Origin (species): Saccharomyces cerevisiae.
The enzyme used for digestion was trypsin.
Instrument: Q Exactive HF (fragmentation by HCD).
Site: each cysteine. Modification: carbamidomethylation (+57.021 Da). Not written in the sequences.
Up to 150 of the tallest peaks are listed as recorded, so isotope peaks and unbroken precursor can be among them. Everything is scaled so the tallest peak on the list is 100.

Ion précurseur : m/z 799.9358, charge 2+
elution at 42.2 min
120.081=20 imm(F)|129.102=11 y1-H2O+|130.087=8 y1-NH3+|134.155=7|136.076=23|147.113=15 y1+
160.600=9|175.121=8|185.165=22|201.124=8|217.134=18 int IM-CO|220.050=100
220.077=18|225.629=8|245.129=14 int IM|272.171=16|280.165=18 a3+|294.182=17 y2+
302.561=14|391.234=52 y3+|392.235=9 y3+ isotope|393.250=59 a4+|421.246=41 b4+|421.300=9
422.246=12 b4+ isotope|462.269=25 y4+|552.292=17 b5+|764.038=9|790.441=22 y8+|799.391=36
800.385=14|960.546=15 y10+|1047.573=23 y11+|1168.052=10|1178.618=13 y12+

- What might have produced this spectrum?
  (-17.03)-QPVIMSGLGTGLAPFK, 99%